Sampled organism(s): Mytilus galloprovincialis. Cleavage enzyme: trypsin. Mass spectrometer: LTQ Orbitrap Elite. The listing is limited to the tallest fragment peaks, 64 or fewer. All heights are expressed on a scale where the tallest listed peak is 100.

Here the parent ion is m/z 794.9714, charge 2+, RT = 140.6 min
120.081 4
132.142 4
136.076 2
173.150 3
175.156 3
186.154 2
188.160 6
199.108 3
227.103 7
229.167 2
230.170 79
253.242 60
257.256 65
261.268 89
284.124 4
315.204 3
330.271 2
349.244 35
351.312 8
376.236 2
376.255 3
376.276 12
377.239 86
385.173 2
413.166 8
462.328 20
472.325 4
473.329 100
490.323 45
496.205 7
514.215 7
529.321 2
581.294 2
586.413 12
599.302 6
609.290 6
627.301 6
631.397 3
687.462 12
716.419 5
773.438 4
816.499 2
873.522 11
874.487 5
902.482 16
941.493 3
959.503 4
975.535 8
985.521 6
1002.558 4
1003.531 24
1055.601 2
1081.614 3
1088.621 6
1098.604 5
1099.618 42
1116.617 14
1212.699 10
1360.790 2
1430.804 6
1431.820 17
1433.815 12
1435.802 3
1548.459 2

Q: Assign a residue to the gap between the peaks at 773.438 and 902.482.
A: The separation is 129.044, consistent with glutamate (E) at residue mass 129.043.

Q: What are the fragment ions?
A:
- immonium F, 120.081
- int. PE-CO, 199.108
- int. PE, 227.103
- cleaved tag, 230.170
- int. PEG, 284.124
- a1, 349.244
- y1, 376.276
- b1, 377.239
- int. PEGE, 413.166
- a2, 462.328
- y2, 473.329
- b2, 490.323
- int. PEGET, 514.215
- y3, 586.413
- int. PEGETL, 627.301
- y4, 687.462
- b4, 716.419
- b5, 773.438
- y5, 816.499
- y6, 873.522
- a6, 874.487
- b6, 902.482
- a7, 975.535
- b7-H2O, 985.521
- y7, 1002.558
- b7, 1003.531
- y8-H2O, 1081.614
- a8, 1088.621
- b8-H2O, 1098.604
- y8, 1099.618
- b8, 1116.617
- y9, 1212.699

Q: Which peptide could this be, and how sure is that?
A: {"(+229.16)-FLPEGETLPK(+229.16)": "very high"}